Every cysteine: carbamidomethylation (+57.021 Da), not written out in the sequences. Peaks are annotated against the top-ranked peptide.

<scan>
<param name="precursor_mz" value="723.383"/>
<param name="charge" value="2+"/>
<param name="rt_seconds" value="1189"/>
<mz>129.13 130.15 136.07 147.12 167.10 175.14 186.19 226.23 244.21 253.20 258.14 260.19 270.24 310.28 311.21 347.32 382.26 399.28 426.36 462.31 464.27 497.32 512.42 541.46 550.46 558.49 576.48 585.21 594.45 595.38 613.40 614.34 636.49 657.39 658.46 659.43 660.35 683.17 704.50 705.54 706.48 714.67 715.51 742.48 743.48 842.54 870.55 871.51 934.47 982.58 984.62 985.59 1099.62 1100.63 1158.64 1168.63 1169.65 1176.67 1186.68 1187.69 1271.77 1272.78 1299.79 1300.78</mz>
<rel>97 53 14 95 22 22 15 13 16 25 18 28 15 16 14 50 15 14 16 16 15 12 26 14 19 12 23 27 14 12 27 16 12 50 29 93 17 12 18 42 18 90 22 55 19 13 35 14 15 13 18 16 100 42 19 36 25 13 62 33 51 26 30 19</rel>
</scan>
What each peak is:
mz,ion
129.13,y1-H2O+
147.12,y1+
253.20,b2-NH3+
260.19,y2+
270.24,b2+
347.32,y3+
382.26,b3-NH3+
399.28,b3+
462.31,y4+
512.42,b4+
550.46,b9++
576.48,y5+
613.40,b5+
704.50,y6+
714.67,precursor-H2O++
742.48,b6+
743.48,b6+ isotope
842.54,a7+
870.55,b7+
871.51,b7+ isotope
934.47,y8+
984.62,b8+
1099.62,b9+
1100.63,b9+ isotope
1158.64,y10-H2O+ or a10+
1168.63,b10-H2O+
1176.67,y10+
1186.68,b10+
1187.69,b10+ isotope
1299.79,b11+
1300.78,b11+ isotope
ID: IRELTEQNDSLK
Certainty: very high
Elemental formula: C60H104N18O23
Matched intensity: 59%
Cleavages seen: 10 of 11
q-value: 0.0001
Measured neutral mass: 1444.751 Da

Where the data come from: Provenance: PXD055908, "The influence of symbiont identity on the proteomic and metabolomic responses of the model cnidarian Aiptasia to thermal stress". The sample originates from Exaiptasia diaphana. Sample details: material: host tissue fraction (symbionts removed). The peptides result from digestion with trypsin. MS2 spectra: HCD, acquired on Orbitrap Fusion Lumos. MS2 resolution: low (0.5 m/z tolerance).